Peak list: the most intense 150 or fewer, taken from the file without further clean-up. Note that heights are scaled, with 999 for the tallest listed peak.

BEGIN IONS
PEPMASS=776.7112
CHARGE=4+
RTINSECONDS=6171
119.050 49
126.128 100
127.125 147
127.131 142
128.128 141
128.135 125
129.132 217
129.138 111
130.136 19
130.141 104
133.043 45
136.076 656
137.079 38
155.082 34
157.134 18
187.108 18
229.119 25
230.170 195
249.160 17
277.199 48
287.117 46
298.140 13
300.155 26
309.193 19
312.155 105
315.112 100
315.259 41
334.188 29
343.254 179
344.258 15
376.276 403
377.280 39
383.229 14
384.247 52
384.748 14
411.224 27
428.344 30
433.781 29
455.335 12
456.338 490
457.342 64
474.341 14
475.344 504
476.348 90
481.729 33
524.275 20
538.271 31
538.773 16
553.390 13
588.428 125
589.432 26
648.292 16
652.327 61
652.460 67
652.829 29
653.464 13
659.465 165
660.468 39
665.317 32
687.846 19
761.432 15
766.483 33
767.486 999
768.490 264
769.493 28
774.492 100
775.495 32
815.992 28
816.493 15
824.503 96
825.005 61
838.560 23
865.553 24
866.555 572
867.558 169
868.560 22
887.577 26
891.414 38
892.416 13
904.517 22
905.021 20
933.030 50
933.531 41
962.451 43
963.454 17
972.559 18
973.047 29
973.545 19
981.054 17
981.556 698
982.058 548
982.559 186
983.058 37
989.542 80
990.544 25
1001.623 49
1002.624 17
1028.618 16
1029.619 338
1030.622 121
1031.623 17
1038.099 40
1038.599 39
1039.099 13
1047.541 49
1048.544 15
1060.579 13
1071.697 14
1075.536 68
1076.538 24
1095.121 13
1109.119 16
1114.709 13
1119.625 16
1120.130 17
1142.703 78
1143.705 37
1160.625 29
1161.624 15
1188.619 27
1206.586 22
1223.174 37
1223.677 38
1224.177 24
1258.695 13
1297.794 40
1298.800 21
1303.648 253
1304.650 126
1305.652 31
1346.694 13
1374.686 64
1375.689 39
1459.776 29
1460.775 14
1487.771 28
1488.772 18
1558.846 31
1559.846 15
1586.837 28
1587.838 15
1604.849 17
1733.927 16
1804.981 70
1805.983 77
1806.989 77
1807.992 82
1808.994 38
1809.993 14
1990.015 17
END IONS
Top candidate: (tmt)-LLPVDVYIPGC(cam)PPRPEAIIDAIVK(tmt), confident, 99%
PTMs: a TMT 6/10/11-plex tag on the N-terminus, carbamidomethylation on C11 and a TMT 6/10/11-plex tag on K24
Matched intensity: 81%
Bond coverage: 19 of 23
Organism: Synechococcus elongatus
Precursor neutral mass: 3102.816 Da
Peak identities:
m/z 376.276: y(1)
m/z 475.344: y(2)
m/z 588.428: y(3)
m/z 659.465: y(4)
m/z 774.492: y(5)
m/z 887.577: y(6)
m/z 1071.697: y(8)
m/z 1297.794: y(10)
m/z 824.503: y(13)²⁺
m/z 904.517: y(14)²⁺
m/z 933.030: y(15)²⁺
m/z 981.556: y(16)²⁺
m/z 1038.099: y(17)²⁺
m/z 1119.625: y(18)²⁺
m/z 343.254: b(1)
m/z 456.338: b(2)
m/z 553.390: b(3)
m/z 652.460: b(4)
m/z 767.486: b(5)
m/z 866.555: b(6)
m/z 1029.619: b(7)
m/z 1142.703: b(8)
m/z 1109.119: b(18)²⁺
m/z 1223.174: b(20)²⁺
m/z 1258.695: b(21)²⁺
m/z 815.992: y(13)-NH3²⁺
m/z 972.559: y(16)-H2O²⁺
m/z 973.047: y(16)-NH3²⁺
m/z 315.259: a(1)
m/z 428.344: a(2)
m/z 838.560: a(6)
m/z 1001.623: a(7)
m/z 1114.709: a(8)
m/z 155.082: internal PG
m/z 229.119: internal ID
m/z 298.140: internal PEA
m/z 300.155: internal IDA
m/z 312.155: internal PVD
m/z 315.112: internal PGC(cam)
m/z 411.224: internal PVDV
m/z 665.317: internal PGC(cam)PPR
m/z 133.043: imm. C(cam)
m/z 136.076: imm. Y
m/z 230.170: cleaved tag
m/z 126.128: tag reporter
m/z 127.125: tag reporter
m/z 127.131: tag reporter
m/z 128.128: tag reporter
m/z 128.135: tag reporter
m/z 129.132: tag reporter
m/z 129.138: tag reporter
m/z 130.136: tag reporter
m/z 130.141: tag reporter
m/z 137.079: imm. Y+i
m/z 344.258: b(1)+i
m/z 377.280: y(1)+i
m/z 457.342: b(2)+i
m/z 476.348: y(2)+i
m/z 589.432: y(3)+i
m/z 653.464: b(4)+i
m/z 660.468: y(4)+i
m/z 768.490: b(5)+i
m/z 769.493: b(5)+2i
m/z 775.495: y(5)+i
m/z 816.493: y(13)-NH3²⁺+i
m/z 825.005: y(13)²⁺+i
m/z 867.558: b(6)+i
m/z 868.560: b(6)+2i
m/z 905.021: y(14)²⁺+i
m/z 933.531: y(15)²⁺+i
m/z 973.545: y(16)-NH3²⁺+i
m/z 982.058: y(16)²⁺+i
m/z 982.559: y(16)²⁺+2i
m/z 983.058: y(16)²⁺+3i
m/z 1002.624: a(7)+i
m/z 1030.622: b(7)+i
m/z 1031.623: b(7)+2i
m/z 1038.599: y(17)²⁺+i
m/z 1039.099: y(17)²⁺+2i
m/z 1120.130: y(18)²⁺+i
m/z 1143.705: b(8)+i
m/z 1223.677: b(20)²⁺+i
m/z 1224.177: b(20)²⁺+2i
m/z 1298.800: y(10)+i

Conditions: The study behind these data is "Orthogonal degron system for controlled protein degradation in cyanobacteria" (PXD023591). The specimen is from Synechococcus elongatus PCC 7942 = FACHB-805. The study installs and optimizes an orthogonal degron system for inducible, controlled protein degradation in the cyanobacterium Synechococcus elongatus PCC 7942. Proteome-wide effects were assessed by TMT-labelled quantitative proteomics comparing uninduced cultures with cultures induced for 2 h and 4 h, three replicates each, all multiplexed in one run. Conditions of this sample: strain: PCC 7942; method: TMT labelling, nanoLC-MS/MS Q Exactive HF-X, HCD DDA; mixed conditions: uninduced, 2 h induced, 4 h induced degron system (3 replicates each). Proteolysis: trypsin.